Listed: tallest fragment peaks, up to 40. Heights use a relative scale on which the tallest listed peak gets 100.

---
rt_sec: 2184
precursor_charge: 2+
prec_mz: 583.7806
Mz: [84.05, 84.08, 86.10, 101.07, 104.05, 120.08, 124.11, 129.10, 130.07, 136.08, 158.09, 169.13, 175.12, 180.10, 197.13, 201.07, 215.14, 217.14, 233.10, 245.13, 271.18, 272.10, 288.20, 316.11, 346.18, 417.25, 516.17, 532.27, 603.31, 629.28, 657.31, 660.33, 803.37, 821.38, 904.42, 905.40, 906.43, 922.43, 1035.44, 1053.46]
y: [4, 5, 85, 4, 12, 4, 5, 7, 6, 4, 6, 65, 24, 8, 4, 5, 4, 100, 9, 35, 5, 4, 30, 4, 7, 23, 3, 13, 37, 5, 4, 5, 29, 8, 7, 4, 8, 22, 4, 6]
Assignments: 217.14 (a2) | 86.10 (imm. L/I) | 603.31 (y5) | 245.13 (b2) | 288.20 (y2) | 803.37 (y6-H2O) | 175.12 (y1) | 417.25 (y3) | 922.43 (y7) | 532.27 (y4) | 104.05 (imm. M) | 233.10 (int. MT) | 821.38 (y6) | 904.42 (y7-H2O) | 346.18 (b3) | 1053.46 (y8) | 158.09 (y1-NH3) | 271.18 (y2-NH3) | 84.05 (imm. E-H2O) | 905.40 (y7-NH3) | 316.11 (int. ADE)
Ranking:
1. IMTW(diox)ADEIR - good
PTMs: dioxidation on W4 | Molecular formula: C50H79N13O17S | Calculated mass: 1165.5438 Da | Error: +2.5 ppm | Explained intensity: 75% | Bonds covered: 8 of 8 | Taxon: Anaerostipes caccae

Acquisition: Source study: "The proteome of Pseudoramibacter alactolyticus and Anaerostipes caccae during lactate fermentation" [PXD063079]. Organisms in this study: Anaerostipes caccae and Pseudoramibacter alactolyticus. Protein digestion was performed with trypsin. Spectra were acquired by HCD fragmentation; the instrument was Q Exactive.